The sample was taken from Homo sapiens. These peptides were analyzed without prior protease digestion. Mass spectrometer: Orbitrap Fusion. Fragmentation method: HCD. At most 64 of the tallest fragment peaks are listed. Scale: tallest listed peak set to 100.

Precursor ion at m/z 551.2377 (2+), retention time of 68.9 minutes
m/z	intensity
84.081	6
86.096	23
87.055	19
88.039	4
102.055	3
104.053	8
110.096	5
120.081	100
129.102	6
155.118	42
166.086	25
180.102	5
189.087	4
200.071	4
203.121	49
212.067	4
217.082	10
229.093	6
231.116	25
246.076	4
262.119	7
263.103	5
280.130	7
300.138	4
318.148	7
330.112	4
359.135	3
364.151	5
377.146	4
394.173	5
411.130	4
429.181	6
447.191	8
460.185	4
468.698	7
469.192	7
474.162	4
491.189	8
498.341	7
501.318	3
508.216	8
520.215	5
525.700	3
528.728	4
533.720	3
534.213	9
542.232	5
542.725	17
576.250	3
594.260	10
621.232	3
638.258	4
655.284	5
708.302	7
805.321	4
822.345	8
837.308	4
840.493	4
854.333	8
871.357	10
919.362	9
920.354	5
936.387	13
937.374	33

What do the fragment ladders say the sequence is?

The uncharged mass of the precursor at m/z 551.2377 (2+) is 1100.461 Da.

Reading from the C-terminal end, the y series starts at water plus a proton (19.018):
y1 166.086: +147.068 = F
y2 280.130: +114.044 = N
y3 394.173: +114.043 = N
y4 508.216: +114.043 = N
y5 655.284: +147.068 = F
y7 871.357: +216.073 = a gap that fits D + T, or E + S (order open)
Subtracting the last y ion from MH+: 230.11 = a gap that fits M + V (order open)

From the N-terminus, the b series, with one proton (1.007) as its origin:
b2 231.116: +230.109 = a gap that fits E + T, or M + V (order open)
b3 318.148: +87.032 = S
b4 447.191: +129.043 = E
b5 594.260: +147.069 = F
b6 708.302: +114.042 = N
b7 822.345: +114.043 = N
b8 936.387: +114.042 = N
Gap between the last b ion and the whole peptide (MH+, less water): 147.07 = F

Sequence with mass gaps: [gap 230.109]SEFNNNF.

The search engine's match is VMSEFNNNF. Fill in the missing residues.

Gap 230.109 -> VM (230.109)
The peptide's calculated mass is 1100.460 Da.

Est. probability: 0.99
Ions assigned: immonium N (87.055) | immonium E (102.055) | immonium M (104.053) | immonium F (120.081) | y1 (166.086) | int SE-CO (189.087) | a2 (203.121) | int SE (217.082) | int NN (229.093) | b2 (231.116) | y2-H2O (262.119) | y2-NH3 (263.103) | y2 (280.130) | b3-H2O (300.138) | b3 (318.148) | int SEF (364.151) | y3-NH3 (377.146) | y3 (394.173) | b4-H2O (429.181) | b4 (447.191) | y4-NH3 (491.189) | y4 (508.216) | precursor-H2O++ (542.232) | precursor-NH3++ (542.725) | b5-H2O (576.250) | b5 (594.260) | y5-NH3 (638.258) | y5 (655.284) | b6 (708.302) | b7-NH3 (805.321) | b7 (822.345) | y7-NH3 (854.333) | y7 (871.357) | b8-NH3 (919.362) | b8 (936.387)